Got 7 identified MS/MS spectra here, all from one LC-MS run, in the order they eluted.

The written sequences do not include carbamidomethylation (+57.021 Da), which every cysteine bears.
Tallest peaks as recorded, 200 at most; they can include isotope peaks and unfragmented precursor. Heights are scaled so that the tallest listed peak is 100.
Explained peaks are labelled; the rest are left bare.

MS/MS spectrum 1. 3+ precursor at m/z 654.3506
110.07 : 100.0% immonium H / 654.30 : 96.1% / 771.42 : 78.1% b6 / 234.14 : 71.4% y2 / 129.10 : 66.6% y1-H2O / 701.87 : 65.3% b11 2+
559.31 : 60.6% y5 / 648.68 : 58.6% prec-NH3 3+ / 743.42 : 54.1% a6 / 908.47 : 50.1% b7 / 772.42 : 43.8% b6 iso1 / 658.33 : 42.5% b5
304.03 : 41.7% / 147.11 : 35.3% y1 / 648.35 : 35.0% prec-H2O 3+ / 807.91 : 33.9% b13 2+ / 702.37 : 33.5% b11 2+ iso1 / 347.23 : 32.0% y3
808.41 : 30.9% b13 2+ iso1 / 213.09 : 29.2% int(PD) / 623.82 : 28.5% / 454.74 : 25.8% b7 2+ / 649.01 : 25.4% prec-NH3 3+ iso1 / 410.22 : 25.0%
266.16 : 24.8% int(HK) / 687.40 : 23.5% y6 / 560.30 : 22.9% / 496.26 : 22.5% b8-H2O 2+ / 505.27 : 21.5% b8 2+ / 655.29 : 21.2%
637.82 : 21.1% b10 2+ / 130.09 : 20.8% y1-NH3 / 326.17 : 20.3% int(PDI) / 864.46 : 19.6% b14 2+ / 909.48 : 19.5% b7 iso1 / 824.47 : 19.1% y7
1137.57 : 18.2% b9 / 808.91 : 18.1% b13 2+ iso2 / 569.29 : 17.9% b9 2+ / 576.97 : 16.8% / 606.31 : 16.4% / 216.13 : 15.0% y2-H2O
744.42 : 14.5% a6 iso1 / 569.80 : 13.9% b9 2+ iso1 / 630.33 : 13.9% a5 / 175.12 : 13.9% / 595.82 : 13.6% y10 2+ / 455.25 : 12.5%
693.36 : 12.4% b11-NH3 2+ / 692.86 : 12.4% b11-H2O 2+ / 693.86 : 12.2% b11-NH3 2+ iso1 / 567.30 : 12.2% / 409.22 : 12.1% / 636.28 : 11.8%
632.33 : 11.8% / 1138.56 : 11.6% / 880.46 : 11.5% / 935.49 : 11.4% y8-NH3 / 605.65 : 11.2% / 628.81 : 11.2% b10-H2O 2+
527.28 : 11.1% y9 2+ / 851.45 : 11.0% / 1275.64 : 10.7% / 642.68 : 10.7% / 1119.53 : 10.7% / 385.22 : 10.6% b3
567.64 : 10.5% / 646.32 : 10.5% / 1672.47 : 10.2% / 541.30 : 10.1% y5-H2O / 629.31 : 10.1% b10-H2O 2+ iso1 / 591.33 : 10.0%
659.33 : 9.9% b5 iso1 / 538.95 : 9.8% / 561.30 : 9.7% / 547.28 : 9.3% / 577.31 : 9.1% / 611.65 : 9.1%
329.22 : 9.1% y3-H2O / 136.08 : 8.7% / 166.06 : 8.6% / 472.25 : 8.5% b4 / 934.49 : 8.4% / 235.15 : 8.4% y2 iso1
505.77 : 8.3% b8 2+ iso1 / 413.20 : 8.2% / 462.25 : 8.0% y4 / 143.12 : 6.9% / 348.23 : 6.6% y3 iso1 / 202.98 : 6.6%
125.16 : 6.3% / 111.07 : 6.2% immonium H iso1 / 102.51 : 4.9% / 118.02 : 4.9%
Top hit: RVESWIHTQHKPDISK 0.99
Elemental formula: C87H137N27O25; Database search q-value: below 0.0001; Stretches of unproven order: R1-E3

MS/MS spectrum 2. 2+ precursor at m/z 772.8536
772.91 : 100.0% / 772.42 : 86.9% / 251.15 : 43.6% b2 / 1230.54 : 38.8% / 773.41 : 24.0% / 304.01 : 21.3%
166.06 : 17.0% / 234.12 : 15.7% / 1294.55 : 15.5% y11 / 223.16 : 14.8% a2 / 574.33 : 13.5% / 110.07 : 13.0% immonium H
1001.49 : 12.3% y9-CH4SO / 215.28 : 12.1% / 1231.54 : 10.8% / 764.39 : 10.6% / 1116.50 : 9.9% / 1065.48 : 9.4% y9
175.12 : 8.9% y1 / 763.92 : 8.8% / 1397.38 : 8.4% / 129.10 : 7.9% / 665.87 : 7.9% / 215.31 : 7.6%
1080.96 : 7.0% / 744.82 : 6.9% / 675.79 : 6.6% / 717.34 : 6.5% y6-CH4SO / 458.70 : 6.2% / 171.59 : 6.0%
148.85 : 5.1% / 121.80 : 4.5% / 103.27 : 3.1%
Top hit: LHNDANVLCM(ox)GER 0.90
Elemental formula: C61H101N21O22S2; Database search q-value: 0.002; Stretches of unproven order: L1-H2, N3-D4, A5-E12

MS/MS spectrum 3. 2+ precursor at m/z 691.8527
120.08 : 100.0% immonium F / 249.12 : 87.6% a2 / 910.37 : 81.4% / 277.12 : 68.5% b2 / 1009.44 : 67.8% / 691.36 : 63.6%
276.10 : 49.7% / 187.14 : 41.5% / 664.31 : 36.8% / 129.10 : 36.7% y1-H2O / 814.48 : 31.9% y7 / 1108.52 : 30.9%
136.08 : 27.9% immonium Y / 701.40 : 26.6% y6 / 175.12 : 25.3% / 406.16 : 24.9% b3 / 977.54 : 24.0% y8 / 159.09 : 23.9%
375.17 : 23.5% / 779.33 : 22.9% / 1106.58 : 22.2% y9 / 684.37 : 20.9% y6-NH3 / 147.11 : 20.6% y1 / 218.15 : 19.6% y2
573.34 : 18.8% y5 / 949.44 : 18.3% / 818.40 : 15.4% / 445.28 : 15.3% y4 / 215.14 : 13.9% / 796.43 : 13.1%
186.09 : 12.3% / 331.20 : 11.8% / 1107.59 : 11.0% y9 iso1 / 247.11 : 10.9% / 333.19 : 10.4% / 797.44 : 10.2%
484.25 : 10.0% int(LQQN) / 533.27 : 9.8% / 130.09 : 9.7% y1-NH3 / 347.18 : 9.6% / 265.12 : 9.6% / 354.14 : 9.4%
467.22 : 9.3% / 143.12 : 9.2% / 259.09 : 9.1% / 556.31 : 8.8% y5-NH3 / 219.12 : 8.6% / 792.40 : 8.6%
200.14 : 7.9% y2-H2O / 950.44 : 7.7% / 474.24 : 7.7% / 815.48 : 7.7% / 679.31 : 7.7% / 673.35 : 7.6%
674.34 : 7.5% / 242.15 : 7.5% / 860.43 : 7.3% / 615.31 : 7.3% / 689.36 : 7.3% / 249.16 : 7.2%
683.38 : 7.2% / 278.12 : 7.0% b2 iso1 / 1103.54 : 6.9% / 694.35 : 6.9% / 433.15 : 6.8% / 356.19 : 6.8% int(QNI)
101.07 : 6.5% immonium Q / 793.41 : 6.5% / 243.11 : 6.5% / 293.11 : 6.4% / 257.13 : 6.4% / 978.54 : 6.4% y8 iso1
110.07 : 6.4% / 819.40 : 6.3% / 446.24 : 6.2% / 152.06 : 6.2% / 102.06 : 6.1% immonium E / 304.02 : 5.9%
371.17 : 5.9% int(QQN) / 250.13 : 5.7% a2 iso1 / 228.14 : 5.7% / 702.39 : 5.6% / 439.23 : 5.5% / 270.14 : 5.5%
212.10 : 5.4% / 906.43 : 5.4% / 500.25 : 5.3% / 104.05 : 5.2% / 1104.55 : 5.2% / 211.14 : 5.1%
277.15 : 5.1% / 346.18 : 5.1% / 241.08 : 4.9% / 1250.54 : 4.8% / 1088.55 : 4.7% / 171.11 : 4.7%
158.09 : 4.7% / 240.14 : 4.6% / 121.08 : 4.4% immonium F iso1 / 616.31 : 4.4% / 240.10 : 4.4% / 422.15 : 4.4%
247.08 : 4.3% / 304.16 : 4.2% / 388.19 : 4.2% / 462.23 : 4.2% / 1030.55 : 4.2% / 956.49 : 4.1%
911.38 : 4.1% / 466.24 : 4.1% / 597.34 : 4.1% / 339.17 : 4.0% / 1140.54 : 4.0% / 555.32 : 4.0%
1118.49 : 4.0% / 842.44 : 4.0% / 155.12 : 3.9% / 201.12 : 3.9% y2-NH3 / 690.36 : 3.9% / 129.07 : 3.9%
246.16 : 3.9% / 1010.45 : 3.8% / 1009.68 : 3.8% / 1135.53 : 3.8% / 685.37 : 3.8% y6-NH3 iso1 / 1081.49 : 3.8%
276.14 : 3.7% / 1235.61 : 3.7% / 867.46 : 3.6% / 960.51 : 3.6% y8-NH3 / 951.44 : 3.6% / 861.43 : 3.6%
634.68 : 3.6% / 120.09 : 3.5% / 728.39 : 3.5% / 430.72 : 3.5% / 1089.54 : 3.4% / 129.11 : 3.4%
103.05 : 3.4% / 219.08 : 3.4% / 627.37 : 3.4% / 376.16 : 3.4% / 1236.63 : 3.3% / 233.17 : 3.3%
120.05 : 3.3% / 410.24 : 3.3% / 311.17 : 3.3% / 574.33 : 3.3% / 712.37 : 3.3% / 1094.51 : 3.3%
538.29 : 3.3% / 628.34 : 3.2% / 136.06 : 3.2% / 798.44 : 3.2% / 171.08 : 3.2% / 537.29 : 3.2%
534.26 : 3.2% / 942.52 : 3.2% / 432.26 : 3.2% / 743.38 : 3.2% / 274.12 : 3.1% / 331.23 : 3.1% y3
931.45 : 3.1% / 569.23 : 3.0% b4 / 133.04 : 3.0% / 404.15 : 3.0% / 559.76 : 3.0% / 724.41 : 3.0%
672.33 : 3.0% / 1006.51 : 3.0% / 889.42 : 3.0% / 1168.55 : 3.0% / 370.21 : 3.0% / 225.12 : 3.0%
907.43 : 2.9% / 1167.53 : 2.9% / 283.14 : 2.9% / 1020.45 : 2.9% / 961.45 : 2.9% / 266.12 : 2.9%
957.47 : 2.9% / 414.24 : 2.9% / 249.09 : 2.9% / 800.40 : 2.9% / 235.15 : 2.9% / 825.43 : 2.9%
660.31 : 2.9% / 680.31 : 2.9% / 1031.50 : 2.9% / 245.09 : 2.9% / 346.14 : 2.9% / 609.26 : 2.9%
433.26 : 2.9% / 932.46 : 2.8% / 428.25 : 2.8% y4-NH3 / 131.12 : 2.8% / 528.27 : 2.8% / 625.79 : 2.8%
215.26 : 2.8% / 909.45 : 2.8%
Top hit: FEEYLQQNIAK 0.99
Elemental formula: C63H95N15O20; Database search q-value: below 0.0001; Stretches of unproven order: F1-E2
Probably mixed in: GAM(ox)VVMDMAESAR, 2+, precursor 692.31. Ions: 129.07 = b2, 175.12 = y1, 246.16 = y2, 276.10 = b3, 333.19 = y3, 375.17 = b4, 462.23 = y4, 474.24 = b5, 533.27 = y5, 664.31 = y6, 779.33 = y7, 910.37 = y8, 1009.44 = y9, 1108.52 = y10

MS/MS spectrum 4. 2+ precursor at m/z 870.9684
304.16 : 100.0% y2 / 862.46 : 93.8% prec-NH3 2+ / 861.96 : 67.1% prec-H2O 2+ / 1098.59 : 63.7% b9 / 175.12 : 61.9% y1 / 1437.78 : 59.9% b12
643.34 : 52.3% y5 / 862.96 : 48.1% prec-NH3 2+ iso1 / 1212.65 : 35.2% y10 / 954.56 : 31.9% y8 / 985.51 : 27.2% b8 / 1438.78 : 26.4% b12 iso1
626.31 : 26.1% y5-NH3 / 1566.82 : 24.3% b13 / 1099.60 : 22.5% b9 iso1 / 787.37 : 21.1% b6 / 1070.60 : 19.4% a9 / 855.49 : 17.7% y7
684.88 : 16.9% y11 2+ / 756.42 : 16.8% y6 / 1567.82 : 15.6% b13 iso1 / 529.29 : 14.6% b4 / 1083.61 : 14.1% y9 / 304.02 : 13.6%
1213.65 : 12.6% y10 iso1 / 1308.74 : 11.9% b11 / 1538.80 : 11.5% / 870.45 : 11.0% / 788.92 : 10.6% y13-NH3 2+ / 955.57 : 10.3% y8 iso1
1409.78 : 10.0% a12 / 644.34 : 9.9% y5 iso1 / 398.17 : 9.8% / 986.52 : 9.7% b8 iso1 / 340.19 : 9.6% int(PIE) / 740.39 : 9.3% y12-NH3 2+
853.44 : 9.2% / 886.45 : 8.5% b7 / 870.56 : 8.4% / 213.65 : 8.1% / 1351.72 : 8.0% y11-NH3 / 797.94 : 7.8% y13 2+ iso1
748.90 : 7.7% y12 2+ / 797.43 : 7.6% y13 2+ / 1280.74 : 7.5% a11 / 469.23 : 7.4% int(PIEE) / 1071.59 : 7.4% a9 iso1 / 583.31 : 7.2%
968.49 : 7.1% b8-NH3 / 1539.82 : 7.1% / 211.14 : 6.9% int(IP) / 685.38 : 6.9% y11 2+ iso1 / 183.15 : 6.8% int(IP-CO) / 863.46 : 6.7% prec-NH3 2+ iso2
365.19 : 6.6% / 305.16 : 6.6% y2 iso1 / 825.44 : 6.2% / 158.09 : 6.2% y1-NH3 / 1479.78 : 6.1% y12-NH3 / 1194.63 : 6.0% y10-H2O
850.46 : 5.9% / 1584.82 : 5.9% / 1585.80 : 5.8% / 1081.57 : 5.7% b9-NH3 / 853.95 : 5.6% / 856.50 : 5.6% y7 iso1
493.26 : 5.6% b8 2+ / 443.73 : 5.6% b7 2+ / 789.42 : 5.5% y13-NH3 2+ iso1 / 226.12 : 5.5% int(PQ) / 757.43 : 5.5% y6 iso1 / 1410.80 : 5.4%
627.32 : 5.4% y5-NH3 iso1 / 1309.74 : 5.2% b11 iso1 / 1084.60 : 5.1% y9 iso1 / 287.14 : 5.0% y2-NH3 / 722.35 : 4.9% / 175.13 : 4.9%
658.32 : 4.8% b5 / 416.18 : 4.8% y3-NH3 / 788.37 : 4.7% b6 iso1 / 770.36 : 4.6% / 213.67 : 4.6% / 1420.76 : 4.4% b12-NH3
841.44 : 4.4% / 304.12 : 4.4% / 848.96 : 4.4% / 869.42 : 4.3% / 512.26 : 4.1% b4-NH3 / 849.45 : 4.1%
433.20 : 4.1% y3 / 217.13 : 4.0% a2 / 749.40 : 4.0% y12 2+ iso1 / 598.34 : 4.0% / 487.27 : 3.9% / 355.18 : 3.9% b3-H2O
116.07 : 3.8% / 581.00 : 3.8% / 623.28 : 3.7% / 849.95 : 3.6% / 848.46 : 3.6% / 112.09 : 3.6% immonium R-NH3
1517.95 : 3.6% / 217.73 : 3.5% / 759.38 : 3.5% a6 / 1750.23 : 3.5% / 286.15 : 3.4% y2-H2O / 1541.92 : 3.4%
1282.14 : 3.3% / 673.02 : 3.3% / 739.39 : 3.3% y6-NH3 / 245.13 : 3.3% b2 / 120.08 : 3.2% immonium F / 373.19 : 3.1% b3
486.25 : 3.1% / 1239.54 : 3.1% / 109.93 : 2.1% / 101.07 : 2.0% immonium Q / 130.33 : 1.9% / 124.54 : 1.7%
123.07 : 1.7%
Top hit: FPQREEVVIPIEER 0.99
Elemental formula: C78H125N21O24; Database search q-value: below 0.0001; Stretches of unproven order: P10-I11

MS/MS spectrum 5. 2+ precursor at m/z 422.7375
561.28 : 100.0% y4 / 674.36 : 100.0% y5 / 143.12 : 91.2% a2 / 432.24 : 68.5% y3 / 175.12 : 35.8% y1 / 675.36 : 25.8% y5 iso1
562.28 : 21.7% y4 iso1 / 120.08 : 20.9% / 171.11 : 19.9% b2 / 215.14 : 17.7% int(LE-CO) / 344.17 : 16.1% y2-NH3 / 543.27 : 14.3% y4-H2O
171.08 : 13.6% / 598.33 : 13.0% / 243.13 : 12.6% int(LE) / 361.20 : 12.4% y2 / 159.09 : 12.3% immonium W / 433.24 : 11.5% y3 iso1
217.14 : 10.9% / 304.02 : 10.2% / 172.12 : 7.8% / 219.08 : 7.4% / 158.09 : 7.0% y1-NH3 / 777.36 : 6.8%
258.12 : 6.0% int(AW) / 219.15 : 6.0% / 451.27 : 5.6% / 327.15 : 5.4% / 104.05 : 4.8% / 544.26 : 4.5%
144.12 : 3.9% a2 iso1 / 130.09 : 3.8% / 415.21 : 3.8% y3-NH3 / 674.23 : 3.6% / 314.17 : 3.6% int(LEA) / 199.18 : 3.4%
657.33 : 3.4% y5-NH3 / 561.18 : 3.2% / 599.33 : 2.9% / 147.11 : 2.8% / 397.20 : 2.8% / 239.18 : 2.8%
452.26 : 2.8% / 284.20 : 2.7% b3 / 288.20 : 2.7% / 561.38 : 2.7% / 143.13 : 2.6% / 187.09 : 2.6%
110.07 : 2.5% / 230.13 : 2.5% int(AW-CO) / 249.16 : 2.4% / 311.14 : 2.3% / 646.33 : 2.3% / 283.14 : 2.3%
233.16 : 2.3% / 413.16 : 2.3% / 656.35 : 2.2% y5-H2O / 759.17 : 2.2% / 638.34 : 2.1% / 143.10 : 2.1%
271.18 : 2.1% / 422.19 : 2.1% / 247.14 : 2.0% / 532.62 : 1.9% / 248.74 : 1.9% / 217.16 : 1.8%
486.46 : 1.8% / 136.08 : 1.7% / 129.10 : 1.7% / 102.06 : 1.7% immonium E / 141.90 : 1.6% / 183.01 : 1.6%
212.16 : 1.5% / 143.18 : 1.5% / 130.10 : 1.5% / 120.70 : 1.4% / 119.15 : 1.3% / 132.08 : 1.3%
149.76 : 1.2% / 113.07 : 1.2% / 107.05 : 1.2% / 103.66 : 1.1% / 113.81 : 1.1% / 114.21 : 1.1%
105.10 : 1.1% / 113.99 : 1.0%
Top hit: GLLEAWR 0.99
Elemental formula: C39H61N11O10; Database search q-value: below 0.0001; Stretches of unproven order: G1-L2

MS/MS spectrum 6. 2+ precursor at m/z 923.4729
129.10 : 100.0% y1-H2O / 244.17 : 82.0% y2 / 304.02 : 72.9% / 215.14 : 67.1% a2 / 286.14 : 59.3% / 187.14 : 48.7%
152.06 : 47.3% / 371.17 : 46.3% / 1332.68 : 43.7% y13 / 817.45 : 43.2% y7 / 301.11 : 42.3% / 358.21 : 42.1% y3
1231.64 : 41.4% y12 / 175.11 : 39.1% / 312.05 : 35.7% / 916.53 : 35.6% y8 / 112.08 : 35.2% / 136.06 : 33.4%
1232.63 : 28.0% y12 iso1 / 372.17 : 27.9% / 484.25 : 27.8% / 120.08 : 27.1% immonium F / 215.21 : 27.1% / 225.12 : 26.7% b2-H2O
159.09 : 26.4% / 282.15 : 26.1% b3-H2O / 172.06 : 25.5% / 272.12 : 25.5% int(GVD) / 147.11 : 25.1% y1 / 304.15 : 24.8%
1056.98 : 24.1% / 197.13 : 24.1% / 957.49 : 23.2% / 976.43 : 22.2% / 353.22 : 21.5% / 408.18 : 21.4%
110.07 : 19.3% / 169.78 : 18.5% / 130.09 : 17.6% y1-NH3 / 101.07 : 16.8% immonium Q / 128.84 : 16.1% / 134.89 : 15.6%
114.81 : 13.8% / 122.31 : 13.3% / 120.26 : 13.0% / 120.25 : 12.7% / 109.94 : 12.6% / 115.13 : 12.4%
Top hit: EIGVDTGGSNVQFAINPK 0.90
Elemental formula: C80H128N22O28; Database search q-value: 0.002; Stretches of unproven order: E1-D5, G7-N10, Q12-I15

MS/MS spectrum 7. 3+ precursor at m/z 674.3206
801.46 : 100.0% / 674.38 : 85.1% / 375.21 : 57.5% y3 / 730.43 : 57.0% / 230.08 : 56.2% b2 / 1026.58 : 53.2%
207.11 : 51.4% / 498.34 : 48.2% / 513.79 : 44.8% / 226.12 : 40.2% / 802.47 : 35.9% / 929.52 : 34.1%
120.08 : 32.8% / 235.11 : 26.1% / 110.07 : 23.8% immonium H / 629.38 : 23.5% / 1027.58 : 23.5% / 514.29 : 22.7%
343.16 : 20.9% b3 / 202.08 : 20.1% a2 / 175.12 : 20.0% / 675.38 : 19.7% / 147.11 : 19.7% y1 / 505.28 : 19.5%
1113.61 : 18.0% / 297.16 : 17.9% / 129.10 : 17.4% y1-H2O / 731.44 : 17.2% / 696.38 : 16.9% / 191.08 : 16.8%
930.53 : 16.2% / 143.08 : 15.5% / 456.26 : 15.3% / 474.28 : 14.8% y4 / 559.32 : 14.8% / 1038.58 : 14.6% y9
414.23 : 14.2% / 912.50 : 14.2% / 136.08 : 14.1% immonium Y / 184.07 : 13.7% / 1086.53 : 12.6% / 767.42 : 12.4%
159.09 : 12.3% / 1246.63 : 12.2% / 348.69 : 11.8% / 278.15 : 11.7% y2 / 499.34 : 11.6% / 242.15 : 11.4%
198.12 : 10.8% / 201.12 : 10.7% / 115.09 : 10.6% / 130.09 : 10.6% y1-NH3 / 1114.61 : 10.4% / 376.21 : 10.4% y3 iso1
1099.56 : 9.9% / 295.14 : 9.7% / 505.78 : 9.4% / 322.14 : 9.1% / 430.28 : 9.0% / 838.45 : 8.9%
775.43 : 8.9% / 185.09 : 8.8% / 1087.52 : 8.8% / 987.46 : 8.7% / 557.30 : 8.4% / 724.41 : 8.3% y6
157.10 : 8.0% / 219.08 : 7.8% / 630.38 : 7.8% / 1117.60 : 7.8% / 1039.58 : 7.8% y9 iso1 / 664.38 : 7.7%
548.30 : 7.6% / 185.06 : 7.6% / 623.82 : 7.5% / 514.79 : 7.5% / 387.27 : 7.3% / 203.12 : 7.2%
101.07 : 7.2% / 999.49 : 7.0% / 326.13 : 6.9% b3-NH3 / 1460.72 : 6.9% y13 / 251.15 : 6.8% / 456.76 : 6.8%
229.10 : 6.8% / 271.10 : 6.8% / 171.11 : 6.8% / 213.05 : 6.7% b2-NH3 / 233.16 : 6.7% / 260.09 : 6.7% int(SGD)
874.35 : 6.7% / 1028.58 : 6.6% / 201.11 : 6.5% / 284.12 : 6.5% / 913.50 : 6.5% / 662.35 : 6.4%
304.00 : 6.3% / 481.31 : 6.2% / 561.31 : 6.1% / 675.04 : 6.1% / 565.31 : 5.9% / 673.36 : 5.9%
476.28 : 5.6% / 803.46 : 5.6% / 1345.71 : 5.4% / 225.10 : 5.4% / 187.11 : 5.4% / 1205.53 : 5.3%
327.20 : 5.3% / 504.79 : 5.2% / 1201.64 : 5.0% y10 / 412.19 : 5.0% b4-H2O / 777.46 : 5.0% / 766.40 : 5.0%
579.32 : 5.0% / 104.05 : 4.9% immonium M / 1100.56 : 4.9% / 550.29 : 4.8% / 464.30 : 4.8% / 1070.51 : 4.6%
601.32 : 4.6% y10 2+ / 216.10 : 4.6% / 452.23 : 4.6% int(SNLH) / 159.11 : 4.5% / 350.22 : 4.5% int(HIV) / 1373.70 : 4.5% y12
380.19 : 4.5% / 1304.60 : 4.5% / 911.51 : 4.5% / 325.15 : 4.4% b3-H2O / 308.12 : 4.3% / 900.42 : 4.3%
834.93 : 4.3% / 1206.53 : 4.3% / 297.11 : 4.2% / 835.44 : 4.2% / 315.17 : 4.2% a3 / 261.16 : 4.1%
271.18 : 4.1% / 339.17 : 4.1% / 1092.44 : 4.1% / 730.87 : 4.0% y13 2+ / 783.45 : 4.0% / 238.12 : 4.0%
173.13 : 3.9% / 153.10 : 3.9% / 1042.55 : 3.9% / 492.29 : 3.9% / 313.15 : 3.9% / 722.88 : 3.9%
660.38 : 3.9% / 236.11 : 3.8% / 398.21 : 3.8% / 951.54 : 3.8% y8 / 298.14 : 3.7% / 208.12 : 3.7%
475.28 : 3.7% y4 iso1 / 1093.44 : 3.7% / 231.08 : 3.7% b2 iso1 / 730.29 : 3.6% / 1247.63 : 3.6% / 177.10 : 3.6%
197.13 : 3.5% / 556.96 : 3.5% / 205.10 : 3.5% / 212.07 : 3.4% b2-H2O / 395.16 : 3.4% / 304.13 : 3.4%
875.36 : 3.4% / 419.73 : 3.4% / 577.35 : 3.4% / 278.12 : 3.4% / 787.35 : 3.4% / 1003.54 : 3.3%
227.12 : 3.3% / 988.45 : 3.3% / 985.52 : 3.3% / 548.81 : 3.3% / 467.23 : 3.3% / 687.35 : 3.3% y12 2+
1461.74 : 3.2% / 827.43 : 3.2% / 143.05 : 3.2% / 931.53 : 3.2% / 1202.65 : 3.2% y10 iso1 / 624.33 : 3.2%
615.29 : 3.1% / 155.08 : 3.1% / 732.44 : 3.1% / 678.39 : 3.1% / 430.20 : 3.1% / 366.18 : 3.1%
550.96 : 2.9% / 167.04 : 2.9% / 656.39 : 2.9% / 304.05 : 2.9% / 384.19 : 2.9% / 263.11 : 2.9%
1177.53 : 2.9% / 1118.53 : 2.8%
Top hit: NDISMSGDYSNLHIVPMK 0.99
Elemental formula: C86H137N23O29S2; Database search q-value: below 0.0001; Stretches of unproven order: N1-D2, S4-M5, G7-D8, N11-L12, H13-I14
Probably mixed in: MVNDIIADSLTR, 2+, precursor 674.35. Ions: 175.12 = y1, 476.28 = y4, 662.35 = y6, 775.43 = y7, 1003.54 = y9

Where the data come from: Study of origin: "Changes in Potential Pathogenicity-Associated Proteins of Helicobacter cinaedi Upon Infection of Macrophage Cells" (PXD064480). The material is from Helicobacter cinaedi CCUG 18818 = ATCC BAA-847. Recorded for this sample: strain: ATCC BAA-847. Digestion of the proteins employed trypsin. The instrument in this experiment was Q Exactive HF.